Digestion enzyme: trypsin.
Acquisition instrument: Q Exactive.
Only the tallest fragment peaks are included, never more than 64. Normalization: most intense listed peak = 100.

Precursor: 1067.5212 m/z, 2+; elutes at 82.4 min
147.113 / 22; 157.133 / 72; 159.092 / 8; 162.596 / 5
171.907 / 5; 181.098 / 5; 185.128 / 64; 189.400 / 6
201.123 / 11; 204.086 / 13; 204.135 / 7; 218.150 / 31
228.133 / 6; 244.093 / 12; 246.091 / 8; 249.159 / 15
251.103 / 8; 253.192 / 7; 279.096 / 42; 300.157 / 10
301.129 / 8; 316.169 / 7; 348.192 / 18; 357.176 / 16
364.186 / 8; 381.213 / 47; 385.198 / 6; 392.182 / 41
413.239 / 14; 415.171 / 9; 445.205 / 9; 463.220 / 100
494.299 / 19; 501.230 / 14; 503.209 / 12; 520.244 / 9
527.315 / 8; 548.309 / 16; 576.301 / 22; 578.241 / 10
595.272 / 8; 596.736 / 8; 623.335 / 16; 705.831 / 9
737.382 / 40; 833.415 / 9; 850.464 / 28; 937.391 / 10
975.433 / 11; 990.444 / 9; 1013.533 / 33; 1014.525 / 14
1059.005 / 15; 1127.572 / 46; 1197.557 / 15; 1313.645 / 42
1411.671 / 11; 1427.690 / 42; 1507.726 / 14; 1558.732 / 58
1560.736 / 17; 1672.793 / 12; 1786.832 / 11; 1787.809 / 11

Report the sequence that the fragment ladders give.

The precursor sits at m/z 1067.5212 with charge 2+, so the neutral mass is 2133.028 Da.

From a start of water plus a proton (19.018), the y ions read from the C-terminal end:
y1 147.113: +128.095 = K
y2 218.150: +71.037 = A
y3 381.213: +163.063 = Y
y4 494.299: +113.086 = L/I
y5 623.335: +129.036 = E
y6 737.382: +114.047 = N
y7 850.464: +113.082 = L/I
y8 1013.533: +163.069 = Y
y9 1127.572: +114.039 = N
y10 1313.645: +186.073 = W
y11 1427.690: +114.045 = N
y12 1558.732: +131.042 = M
y14 1786.832: +228.100 = a gap that could be D + L/I, or E + V, or M + P, or N + N
Mass difference, last y ion to MH+: 347.20 = a gap (residues unknown)

b ladder, read from the N-terminal end, beginning with a proton (1.007):
b2 185.128: +184.121 = a gap that could be A + L/I
b3 348.192: +163.064 = Y
b4 463.220: +115.028 = D
b5 576.301: +113.081 = L/I

From these steps alone: <184.121>YDLMNWNYLNELYAK. I and L are not distinguished.

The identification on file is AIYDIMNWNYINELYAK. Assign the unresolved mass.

The gap of 184.121 is AI, calculated 184.121.
Calculated mass 2133.024 Da; observed 2133.028 Da.

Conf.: near certain
Assignments: 147.113 y1, 157.133 a2, 159.092 imm W, 185.128 b2, 201.123 y2-NH3, 218.150 y2, 228.133 IN internal, 244.093 NE internal, 246.091 MN internal, 251.103 YD-CO internal, 279.096 YD internal, 301.129 NW internal, 348.192 b3, 357.176 INE internal, 364.186 y3-NH3, 381.213 y3, 392.182 IYD internal, 415.171 NWN internal, 445.205 b4-H2O, 463.220 b4, 494.299 y4, 548.309 a5, 576.301 b5, 623.335 y5, 705.831 y11-NH3^2, 737.382 y6, 850.464 y7, 990.444 b8-NH3, 1013.533 y8, 1059.005 prec-NH3^2, 1127.572 y9, 1313.645 y10, 1427.690 y11, 1558.732 y12, 1786.832 y14